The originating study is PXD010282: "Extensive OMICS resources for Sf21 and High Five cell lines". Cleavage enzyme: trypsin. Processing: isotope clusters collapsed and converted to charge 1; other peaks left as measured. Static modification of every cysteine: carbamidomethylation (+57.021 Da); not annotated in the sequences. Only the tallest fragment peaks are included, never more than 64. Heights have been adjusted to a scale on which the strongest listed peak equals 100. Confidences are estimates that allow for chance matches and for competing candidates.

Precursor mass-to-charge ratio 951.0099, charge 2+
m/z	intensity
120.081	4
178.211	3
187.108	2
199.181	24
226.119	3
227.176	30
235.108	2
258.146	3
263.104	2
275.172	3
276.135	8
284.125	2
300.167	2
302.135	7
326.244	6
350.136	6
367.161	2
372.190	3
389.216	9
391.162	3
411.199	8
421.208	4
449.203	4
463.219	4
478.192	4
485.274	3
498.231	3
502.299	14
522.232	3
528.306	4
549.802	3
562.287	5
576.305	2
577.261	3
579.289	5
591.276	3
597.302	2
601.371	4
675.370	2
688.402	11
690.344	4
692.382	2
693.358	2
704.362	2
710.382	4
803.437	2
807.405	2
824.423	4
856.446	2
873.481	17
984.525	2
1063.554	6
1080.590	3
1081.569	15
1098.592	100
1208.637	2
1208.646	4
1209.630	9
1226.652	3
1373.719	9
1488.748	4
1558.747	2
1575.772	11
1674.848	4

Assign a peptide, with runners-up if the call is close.
IIVSDFQPQGQSVLNQK
Reliability: confident, 99%

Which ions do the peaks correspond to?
{"y2+": 275.172, "y3+": 389.216, "y4+": 502.299, "y5+": 601.371, "y6+": 688.402, "y8+": 873.481, "y10+": 1098.592, "y10++": 549.802, "y11+": 1226.652, "y12+": 1373.719, "y13+": 1488.748, "y14+": 1575.772, "y15+": 1674.848, "b2+": 227.176, "b3+": 326.244, "b5+": 528.306, "b6+": 675.370, "b7+": 803.437, "y2-NH3+": 258.146, "y3-NH3+": 372.190, "y4-NH3+": 485.274, "y10-H2O+": 1080.590, "y10-NH3+": 1081.569, "y11-H2O+": 1208.637, "y11-NH3+": 1209.630, "y14-NH3+": 1558.747, "a2+": 199.181, "int. VS": 187.108, "int. QP": 226.119, "int. DF-CO": 235.108, "int. DF": 263.104, "int. FQ": 276.135, "int. VSD-H2O": 284.125, "int. VSD": 302.135, "int. SDF": 350.136, "int. DFQ": 391.162, "int. QPQG": 411.199, "int. VSDF": 449.203, "int. SDFQ": 478.192, "int. PQGQS": 498.231, "int. PQGQSV": 597.302, "imm F": 120.081}

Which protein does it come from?
Mediator of RNA polymerase II transcription subunit 10 (LOC118272525, A0A2H1VYD2, Spodoptera frugiperda), residues 24 to 40.

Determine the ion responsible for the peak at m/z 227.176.
The ion observed at m/z 227.176 is b2+. It represents the first 2 residues (II), charge 1+.

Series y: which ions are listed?
y2, y3, y4, y5, y6, y8, y10, y11, y12, y13, y14 and y15.